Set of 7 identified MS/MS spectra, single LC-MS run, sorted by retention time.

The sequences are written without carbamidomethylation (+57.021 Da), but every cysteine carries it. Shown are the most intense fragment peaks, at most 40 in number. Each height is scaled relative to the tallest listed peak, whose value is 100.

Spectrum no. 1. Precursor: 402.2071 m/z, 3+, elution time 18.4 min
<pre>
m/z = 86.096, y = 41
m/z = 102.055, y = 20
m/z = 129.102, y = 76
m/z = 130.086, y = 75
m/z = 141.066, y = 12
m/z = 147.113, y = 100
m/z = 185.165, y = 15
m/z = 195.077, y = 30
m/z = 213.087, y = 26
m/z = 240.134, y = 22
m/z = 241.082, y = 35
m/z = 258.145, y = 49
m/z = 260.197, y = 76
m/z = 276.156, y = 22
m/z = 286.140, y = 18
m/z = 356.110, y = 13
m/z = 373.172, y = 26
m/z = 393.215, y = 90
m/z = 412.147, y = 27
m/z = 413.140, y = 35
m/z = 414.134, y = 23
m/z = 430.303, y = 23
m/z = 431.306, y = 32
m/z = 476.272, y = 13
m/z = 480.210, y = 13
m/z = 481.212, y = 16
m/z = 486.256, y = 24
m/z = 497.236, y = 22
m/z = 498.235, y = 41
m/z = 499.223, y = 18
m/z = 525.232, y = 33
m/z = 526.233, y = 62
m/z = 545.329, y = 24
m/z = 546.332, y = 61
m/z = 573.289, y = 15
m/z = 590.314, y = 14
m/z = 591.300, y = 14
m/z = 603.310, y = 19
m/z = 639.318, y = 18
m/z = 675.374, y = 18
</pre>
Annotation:
m/z 147.113: y1 +K
m/z 276.156: y2 +E
m/z 476.272: y4 +SI
m/z 590.314: y5 +N
m/z 258.145: b2 +KE
m/z 373.172: b3 +D
m/z 486.256: b4 +L
m/z 129.102: y1-H2O
m/z 130.086: y1-NH3
m/z 573.289: y5-NH3
m/z 240.134: b2-H2O
m/z 86.096: imm. L/I
m/z 102.055: imm. E
What it could be: {"KEDLENSIEK": "very strong"}

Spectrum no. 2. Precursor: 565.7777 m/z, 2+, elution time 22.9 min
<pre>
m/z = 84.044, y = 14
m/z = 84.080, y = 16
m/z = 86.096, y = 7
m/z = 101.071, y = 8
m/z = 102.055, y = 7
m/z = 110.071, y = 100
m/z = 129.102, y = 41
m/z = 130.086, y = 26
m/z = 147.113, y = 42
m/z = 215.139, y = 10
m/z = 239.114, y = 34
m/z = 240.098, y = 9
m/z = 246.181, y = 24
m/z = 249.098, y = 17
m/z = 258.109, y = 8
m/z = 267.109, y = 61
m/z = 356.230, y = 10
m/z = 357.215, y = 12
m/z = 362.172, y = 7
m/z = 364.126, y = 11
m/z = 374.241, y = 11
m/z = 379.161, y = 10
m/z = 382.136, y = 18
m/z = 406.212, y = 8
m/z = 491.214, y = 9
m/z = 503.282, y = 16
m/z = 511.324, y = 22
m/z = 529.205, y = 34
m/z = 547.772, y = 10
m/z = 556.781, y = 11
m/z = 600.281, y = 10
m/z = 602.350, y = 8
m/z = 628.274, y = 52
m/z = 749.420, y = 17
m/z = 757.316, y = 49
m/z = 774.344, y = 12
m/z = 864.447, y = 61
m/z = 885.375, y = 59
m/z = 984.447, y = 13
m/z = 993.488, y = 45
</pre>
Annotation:
m/z 147.113: y1 +K
m/z 246.181: y2 +V
m/z 374.241: y3 +Q
m/z 503.282: y4 +E
m/z 602.350: y5 +V
m/z 749.420: y6 +F
m/z 864.447: y7 +D
m/z 993.488: y8 +E
m/z 267.109: b2 +HE
m/z 382.136: b3 +D
m/z 529.205: b4 +F
m/z 628.274: b5 +V
m/z 757.316: b6 +E
m/z 379.161: b6++
m/z 885.375: b7 +Q
m/z 984.447: b8 +V
m/z 129.102: y1-H2O
m/z 130.086: y1-NH3
m/z 356.230: y3-H2O
m/z 357.215: y3-NH3
m/z 249.098: b2-H2O
m/z 364.126: b3-H2O
m/z 239.114: a2
m/z 600.281: a5
m/z 240.098: internal EQ-H2O
m/z 258.109: internal EQ
m/z 362.172: internal DFV
m/z 491.214: internal EDFV
m/z 84.044: imm. E-H2O
m/z 84.080: imm. K-NH3
m/z 101.071: imm. Q
m/z 102.055: imm. E
m/z 110.071: imm. H
What it could be: {"HEDFVEQVK": "very strong"}

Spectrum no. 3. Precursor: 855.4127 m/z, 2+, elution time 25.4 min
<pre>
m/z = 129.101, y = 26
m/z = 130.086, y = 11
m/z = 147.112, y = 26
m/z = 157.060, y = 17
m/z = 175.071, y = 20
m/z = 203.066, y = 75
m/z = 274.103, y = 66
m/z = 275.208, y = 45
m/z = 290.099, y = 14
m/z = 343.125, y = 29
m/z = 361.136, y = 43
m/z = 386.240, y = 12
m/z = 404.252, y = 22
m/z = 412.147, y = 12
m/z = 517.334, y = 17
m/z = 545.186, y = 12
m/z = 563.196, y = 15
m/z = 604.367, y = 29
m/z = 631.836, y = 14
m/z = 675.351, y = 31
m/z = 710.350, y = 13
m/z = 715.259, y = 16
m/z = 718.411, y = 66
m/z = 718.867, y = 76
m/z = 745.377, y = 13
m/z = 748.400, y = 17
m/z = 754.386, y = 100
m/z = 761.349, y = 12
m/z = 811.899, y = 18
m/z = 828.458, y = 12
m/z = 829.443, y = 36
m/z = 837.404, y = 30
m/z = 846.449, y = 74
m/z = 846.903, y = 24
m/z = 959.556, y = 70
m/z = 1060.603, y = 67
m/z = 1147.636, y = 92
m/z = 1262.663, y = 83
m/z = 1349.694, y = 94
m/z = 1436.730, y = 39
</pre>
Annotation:
m/z 147.112: y1 +K
m/z 275.208: y2 +K
m/z 404.252: y3 +E
m/z 517.334: y4 +L
m/z 604.367: y5 +S
m/z 718.411: y6 +N
m/z 959.556: y8 +LQ
m/z 1060.603: y9 +T
m/z 1147.636: y10 +S
m/z 1262.663: y11 +D
m/z 631.836: y11++
m/z 1349.694: y12 +S
m/z 675.351: y12++
m/z 1436.730: y13 +S
m/z 718.867: y13++
m/z 754.386: y14++ +A
m/z 811.899: y15++ +D
m/z 203.066: b2 +SD
m/z 274.103: b3 +A
m/z 361.136: b4 +S
m/z 563.196: b6 +SD
m/z 129.101: y1-H2O
m/z 130.086: y1-NH3
m/z 386.240: y3-H2O
m/z 828.458: y7-H2O
m/z 829.443: y7-NH3
m/z 710.350: y13-NH3++
m/z 745.377: y14-H2O++
m/z 343.125: b4-H2O
m/z 545.186: b6-H2O
m/z 175.071: a2
m/z 846.903: parent-NH3++
m/z 290.099: internal SSD
What it could be: {"SDASSDSTLQNSLEKK": "very strong"}

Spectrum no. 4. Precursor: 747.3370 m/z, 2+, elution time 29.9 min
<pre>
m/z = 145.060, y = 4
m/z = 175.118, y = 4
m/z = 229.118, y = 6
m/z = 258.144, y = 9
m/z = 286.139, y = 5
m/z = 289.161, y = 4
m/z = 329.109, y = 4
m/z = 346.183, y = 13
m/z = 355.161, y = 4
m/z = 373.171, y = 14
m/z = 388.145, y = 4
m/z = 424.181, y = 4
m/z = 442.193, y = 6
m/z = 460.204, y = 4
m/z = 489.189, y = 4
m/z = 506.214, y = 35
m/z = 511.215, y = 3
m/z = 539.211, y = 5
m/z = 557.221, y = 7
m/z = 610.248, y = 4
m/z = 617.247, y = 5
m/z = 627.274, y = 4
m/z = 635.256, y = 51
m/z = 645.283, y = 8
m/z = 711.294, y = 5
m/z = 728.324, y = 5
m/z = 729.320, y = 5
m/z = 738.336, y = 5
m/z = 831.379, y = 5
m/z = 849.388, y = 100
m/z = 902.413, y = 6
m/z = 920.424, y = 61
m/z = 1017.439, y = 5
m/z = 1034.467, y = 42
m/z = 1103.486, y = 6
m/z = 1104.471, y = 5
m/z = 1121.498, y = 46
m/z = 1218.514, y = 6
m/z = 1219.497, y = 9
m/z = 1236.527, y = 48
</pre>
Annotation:
m/z 175.118: y1 +R
m/z 289.161: y3 +GG
m/z 346.183: y4 +G
m/z 506.214: y5 +C
m/z 635.256: y6 +E
m/z 849.388: y8 +TL
m/z 920.424: y9 +A
m/z 1034.467: y10 +N
m/z 1121.498: y11 +S
m/z 1236.527: y12 +D
m/z 145.060: b2 +SG
m/z 258.144: b3 +I
m/z 373.171: b4 +D
m/z 460.204: b5 +S
m/z 645.283: b7 +NA
m/z 489.189: y5-NH3
m/z 617.247: y6-H2O
m/z 831.379: y8-H2O
m/z 902.413: y9-H2O
m/z 1017.439: y10-NH3
m/z 1103.486: y11-H2O
m/z 1104.471: y11-NH3
m/z 1218.514: y12-H2O
m/z 1219.497: y12-NH3
m/z 610.248: y12-NH3++
m/z 355.161: b4-H2O
m/z 442.193: b5-H2O
m/z 557.221: b6-NH3
m/z 627.274: b7-H2O
m/z 728.324: b8-H2O
m/z 738.336: parent-H2O++
m/z 229.118: internal ID
m/z 286.139: internal GID
m/z 388.145: internal DSNA
What it could be: {"SGIDSNATLECGGGR": "very strong"}

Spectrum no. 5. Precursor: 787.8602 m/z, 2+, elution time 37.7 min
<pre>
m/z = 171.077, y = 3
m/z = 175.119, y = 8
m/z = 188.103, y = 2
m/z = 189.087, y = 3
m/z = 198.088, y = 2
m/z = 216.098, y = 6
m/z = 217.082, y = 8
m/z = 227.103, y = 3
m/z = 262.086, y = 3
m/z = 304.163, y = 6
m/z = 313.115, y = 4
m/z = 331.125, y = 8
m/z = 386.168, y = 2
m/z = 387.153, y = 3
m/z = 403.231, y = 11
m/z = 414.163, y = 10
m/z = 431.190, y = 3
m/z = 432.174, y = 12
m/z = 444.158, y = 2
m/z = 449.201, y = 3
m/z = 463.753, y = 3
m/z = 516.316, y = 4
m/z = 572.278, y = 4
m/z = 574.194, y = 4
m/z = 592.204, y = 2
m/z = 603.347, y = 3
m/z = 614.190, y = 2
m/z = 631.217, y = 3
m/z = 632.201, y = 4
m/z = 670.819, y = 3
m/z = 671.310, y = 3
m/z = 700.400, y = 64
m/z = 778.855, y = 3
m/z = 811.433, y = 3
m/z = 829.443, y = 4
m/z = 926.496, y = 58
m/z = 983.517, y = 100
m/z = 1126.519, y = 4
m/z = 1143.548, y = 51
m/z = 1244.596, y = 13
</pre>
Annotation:
m/z 175.119: y1 +R
m/z 304.163: y2 +E
m/z 403.231: y3 +V
m/z 516.316: y4 +I
m/z 603.347: y5 +S
m/z 700.400: y6 +P
m/z 829.443: y7 +E
m/z 926.496: y8 +P
m/z 463.753: y8++
m/z 983.517: y9 +G
m/z 1143.548: y10 +C
m/z 572.278: y10++
m/z 1244.596: y11 +T
m/z 217.082: b2 +TD
m/z 331.125: b3 +N
m/z 432.174: b4 +T
m/z 592.204: b5 +C
m/z 811.433: y7-H2O
m/z 1126.519: y10-NH3
m/z 670.819: y12-H2O++
m/z 671.310: y12-NH3++
m/z 313.115: b3-H2O
m/z 414.163: b4-H2O
m/z 574.194: b5-H2O
m/z 631.217: b6-H2O
m/z 632.201: b6-NH3
m/z 189.087: a2
m/z 778.855: parent-H2O++
m/z 188.103: internal NT-CO
m/z 198.088: internal NT-H2O
m/z 216.098: internal NT
m/z 227.103: internal PE
m/z 262.086: internal TC
m/z 444.158: internal CGPE
What it could be: {"TDNTCGPEPSIVER": "very strong"}

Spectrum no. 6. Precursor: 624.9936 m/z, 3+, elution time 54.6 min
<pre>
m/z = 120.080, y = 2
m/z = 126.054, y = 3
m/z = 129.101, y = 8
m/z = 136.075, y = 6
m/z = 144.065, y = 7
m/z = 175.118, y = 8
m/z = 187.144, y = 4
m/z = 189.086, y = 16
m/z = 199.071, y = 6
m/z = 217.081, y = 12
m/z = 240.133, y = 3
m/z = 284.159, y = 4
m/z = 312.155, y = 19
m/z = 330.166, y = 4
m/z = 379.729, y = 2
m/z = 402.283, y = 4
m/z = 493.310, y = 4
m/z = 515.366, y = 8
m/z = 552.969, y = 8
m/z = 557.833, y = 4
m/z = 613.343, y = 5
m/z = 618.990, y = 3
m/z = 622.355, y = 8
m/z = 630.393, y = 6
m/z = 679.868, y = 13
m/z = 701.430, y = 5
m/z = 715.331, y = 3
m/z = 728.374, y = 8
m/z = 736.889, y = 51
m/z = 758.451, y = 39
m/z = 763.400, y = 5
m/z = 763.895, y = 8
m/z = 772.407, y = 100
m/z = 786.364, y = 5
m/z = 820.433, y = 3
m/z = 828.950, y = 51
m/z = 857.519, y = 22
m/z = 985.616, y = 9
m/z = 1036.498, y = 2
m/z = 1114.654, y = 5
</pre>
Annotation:
m/z 175.118: y1 +R
m/z 402.283: y3 +VK
m/z 515.366: y4 +I
m/z 630.393: y5 +D
m/z 701.430: y6 +A
m/z 758.451: y7 +G
m/z 379.729: y7++
m/z 857.519: y8 +V
m/z 985.616: y9 +K
m/z 493.310: y9++
m/z 1114.654: y10 +E
m/z 557.833: y10++
m/z 622.355: y11++ +E
m/z 679.868: y12++ +D
m/z 736.889: y13++ +N
m/z 772.407: y14++ +A
m/z 828.950: y15++ +L
m/z 552.969: y15+++
m/z 217.081: b2 +DT
m/z 330.166: b3 +L
m/z 613.343: y11-H2O++
m/z 728.374: y13-NH3++
m/z 763.400: y14-H2O++
m/z 763.895: y14-NH3++
m/z 820.433: y15-NH3++
m/z 199.071: b2-H2O
m/z 312.155: b3-H2O
m/z 189.086: a2
m/z 618.990: parent-H2O+++
What it could be: {"DTLANDEEKVGADIVKR": "very strong"}

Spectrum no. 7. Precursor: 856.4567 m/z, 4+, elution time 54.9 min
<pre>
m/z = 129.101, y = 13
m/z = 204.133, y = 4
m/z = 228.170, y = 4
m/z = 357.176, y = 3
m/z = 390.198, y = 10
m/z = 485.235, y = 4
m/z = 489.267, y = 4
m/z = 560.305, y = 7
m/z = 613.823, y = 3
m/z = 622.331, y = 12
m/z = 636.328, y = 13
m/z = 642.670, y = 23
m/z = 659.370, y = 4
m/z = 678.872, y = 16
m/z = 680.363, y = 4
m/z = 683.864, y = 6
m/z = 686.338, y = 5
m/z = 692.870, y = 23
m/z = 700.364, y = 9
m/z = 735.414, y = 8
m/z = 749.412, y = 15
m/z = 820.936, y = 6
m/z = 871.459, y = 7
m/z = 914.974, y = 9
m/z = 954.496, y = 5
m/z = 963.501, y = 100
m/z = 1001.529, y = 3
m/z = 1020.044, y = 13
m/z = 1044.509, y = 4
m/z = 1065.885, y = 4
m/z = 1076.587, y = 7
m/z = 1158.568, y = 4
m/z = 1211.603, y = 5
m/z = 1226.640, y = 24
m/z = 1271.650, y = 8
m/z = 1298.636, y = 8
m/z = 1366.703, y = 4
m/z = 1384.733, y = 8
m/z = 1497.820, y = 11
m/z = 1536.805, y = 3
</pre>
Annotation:
m/z 204.133: y2 +GK
m/z 390.198: y4 +GE
m/z 489.267: y5 +V
m/z 560.305: y6 +A
m/z 659.370: y7 +V
m/z 1001.529: y11
m/z 1226.640: y13 +PQ
m/z 613.823: y13++
m/z 820.936: y17++
m/z 871.459: y18++ +T
m/z 914.974: y19++ +S
m/z 963.501: y20++ +P
m/z 642.670: y20+++
m/z 1020.044: y21++ +L
m/z 680.363: y21+++
m/z 1076.587: y22++ +L
m/z 1065.885: y32+++
m/z 228.170: b2 +VK
m/z 686.338: b6
m/z 1158.568: b11
m/z 1271.650: b12 +I
m/z 636.328: b12++
m/z 1384.733: b13 +L
m/z 692.870: b13++
m/z 1497.820: b14 +L
m/z 749.412: b14++
m/z 129.101: y1-H2O
m/z 954.496: y20-H2O++
m/z 683.864: b13-H2O++
m/z 1536.805: b31-H2O++
m/z 357.176: internal EGGI
m/z 485.235: internal PSTAQ
What it could be: {"VKEAEEKTEGGILLPSTAQSKPQGGEVVAVGEGK": "very strong"}

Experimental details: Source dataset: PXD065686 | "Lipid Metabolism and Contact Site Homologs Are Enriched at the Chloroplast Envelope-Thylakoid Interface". Species sampled: Lathyrus oleraceus. Recorded for this sample: material: chloroplast membrane fraction; extract: sucrose gradient membrane fraction, in-gel tryptic digest. Digested with trypsin. Instrument = Orbitrap Eclipse.